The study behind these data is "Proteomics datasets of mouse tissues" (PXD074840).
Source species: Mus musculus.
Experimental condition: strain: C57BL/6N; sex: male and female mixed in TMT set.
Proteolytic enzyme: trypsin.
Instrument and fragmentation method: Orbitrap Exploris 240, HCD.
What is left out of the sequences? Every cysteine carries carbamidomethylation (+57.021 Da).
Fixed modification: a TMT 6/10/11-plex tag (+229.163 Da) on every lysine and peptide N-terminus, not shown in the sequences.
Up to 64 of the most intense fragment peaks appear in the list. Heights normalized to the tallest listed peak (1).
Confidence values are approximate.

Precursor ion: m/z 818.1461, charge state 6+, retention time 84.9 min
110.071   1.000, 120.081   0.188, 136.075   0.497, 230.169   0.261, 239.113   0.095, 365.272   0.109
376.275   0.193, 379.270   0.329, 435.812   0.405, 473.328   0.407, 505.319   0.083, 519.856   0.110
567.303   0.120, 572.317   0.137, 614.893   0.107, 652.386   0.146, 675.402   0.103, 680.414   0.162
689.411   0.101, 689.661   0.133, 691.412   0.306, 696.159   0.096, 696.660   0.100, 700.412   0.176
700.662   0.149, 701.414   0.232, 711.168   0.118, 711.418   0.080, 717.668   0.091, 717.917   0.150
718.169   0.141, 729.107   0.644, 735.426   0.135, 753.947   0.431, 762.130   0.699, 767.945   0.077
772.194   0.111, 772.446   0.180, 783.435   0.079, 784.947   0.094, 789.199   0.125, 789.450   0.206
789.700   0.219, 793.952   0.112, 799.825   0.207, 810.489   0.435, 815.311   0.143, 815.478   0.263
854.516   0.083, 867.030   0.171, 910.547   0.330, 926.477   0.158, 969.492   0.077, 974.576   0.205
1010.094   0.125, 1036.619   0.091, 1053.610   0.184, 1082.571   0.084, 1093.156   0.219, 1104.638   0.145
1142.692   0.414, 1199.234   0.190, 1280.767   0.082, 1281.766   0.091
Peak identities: 376.275 = y1 | 473.328 = y2 | 701.414 = y4 | 614.893 = y7++ | 680.414 = y8++ | 753.947 = y9++ | 810.489 = y10++ | 867.030 = y11++ | 910.547 = y12++ | 974.576 = y13++ | 1010.094 = y14++ | 1053.610 = y15++ | 379.270 = b3++ | 435.812 = b4++ | 519.856 = b6++ | 1036.619 = b14++ | 691.412 = b14+++ | 1093.156 = b15++ | 729.107 = b15+++ | 1142.692 = b16++ | 762.130 = b16+++ | 1199.234 = b17++ | 799.825 = b17+++ | 1280.767 = b18++ | 815.311 = parent-NH3^6 | 239.113 = HT internal | 110.071 = immonium H | 120.081 = immonium F | 136.075 = immonium Y | 230.169 = tag ion | 815.478 = parent-NH3^6 13C
Sequence: KAVLPAVCFNRPFLIVIYHTSAQSILFMAKVNNPK
Confidence in the match: almost certain, 98%
PTMs: only the fixed ones; Elemental formula: C218[13C]16H376N52[15N]4O53S2; Monoisotopic mass: 4902.8308 Da; Explained intensity: 69%; From protein: Serine (or cysteine) peptidase inhibitor, clade A, member 3K (Serpina3k, A0A0R4J0I1); Location: 384-418; Measured neutral mass: 4902.833 Da; Order not shown by the fragments: K1-V3, P5-A6, V7-L14, H19-T20, A29-V31
Another precursor seems to contribute: NLDPEQMSQVLDAMFEK (3+), giving 505.319 = y2 | 652.386 = y3 | 926.477 = b6 | 969.492 = y6 | 1082.571 = y7